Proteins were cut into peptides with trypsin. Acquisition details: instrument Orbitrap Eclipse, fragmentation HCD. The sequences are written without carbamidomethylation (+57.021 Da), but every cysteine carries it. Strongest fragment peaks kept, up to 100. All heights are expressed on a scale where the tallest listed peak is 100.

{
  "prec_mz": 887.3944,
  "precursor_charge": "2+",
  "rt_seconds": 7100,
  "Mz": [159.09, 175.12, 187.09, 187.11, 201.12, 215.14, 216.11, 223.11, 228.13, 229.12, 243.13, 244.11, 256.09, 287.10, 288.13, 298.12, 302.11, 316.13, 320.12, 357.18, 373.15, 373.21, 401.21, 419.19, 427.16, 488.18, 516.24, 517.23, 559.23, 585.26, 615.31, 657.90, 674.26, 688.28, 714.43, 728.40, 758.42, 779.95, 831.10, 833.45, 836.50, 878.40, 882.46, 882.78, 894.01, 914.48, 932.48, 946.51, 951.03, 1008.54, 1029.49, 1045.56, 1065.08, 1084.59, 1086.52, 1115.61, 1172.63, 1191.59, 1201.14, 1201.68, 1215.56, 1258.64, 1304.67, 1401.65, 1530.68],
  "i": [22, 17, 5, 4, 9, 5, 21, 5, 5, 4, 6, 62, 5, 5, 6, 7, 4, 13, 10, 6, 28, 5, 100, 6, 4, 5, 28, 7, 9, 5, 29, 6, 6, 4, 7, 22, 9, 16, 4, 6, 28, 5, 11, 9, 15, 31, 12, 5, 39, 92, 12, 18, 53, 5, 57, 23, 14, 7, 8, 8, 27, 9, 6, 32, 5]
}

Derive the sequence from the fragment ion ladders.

The precursor at m/z 887.3944, charge 2+, has a neutral mass of 1772.774 Da.

y-ion ladder, read starting at the C-terminus, from H2O plus a proton (19.018):
y1 175.12: +156.10 = R
y3 401.21: +226.09 = a gap that fits E + P (order open)
y4 516.24: +115.03 = D
y5 615.31: +99.07 = V
y6 728.40: +113.09 = L/I
y7 914.48: +186.08 = W
y8 1029.49: +115.01 = D
y9 1086.52: +57.03 = G
y10 1215.56: +129.04 = E
y11 1401.65: +186.09 = W
y12 1530.68: +129.03 = E
Subtract the last y ion from the whole peptide (MH+): 243.10 = a gap that fits D + Q, or E + N, or G + W (order open)

Reading the b ions from the N-terminus, with a proton (1.007) as the start:
b2 244.11: +243.10 = a gap that fits D + K, or D + Q, or E + N, or G + W (order open)
b3 373.15: +129.04 = E
b4 559.23: +186.08 = W
b5 688.28: +129.05 = E

Partial sequence: {243.10}EWEGDWLVD{226.09}R. Mass does not tell L from I, so L stands for either.

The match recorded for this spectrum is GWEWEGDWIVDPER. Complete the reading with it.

- GW: calculated 243.101, observed 243.10
- PE: calculated 226.095, observed 226.09
Peptide mass: 1772.779 Da (calculated).

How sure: 99%
Annotated peaks: 175.12 y1 | 401.21 y3 | 516.24 y4 | 615.31 y5 | 728.40 y6 | 914.48 y7 | 1029.49 y8 | 1086.52 y9 | 1215.56 y10 | 1401.65 y11 | 1530.68 y12 | 244.11 b2 | 373.15 b3 | 559.23 b4 | 688.28 b5 | 216.11 a2 | 878.40 precursor-H2O^2 | 288.13 int(WE-CO) | 298.12 int(WE-H2O) | 302.11 int(DW) | 316.13 int(WE) | 159.09 imm. W